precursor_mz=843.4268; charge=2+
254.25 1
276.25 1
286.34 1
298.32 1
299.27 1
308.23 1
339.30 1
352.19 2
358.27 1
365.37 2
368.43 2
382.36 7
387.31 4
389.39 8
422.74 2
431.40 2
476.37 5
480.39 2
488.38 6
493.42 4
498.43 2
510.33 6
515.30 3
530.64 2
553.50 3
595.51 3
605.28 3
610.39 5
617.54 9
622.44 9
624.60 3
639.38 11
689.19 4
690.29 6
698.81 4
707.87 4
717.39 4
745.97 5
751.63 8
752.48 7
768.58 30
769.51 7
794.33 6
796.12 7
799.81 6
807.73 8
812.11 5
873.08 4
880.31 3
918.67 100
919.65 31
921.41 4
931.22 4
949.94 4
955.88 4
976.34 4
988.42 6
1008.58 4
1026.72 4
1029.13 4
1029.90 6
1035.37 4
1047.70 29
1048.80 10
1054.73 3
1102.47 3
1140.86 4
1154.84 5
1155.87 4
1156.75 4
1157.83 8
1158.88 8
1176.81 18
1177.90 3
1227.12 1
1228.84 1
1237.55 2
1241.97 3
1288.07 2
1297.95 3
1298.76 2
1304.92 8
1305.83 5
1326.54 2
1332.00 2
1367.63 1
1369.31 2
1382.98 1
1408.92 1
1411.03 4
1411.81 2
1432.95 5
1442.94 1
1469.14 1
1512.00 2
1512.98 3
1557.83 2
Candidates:
* [Delta:H(2)C(2)]-INQQEEPGFEVITR (0.85)
PTMs: an acetaldehyde adduct on the N-terminus | Error: -1.8 ppm | Backbone bonds with an ion: 9 of 13 | From protein: TBC1 domain family member 15 (TBC1D15, Q8TC07) | Protein's organism: Homo sapiens | Measured neutral mass: 1684.839 Da
Assigned peaks: 365.37: b3-NH3; 382.36: b3; 389.39: y3; 488.38: y4; 493.42: b4-NH3; 510.33: b4; 617.54: y5; 622.44: b5-NH3; 639.38: b5; 751.63: b6-NH3; 768.58: b6; 769.51: b6 M+1; 918.67: y8; 919.65: y8 M+1; 1047.70: y9; 1048.80: y9 M+1; 1158.88: y10-H2O; 1176.81: y10; 1177.90: y10 M+1; 1297.95: b11; 1298.76: b11 M+1; 1304.92: y11; 1305.83: y11 M+1; 1411.03: b12; 1432.95: y12

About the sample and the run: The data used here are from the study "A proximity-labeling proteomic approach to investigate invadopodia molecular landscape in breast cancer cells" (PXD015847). Organism of origin: Homo sapiens. Sample details: strain: MDA-MB-231; material: cells; extract: avidin pulldown of biotinylated proteins. The protein sample was treated with trypsin for digestion. Note that the instrument was LTQ Orbitrap Velos. Fragment m/z values are accurate only to about 0.5.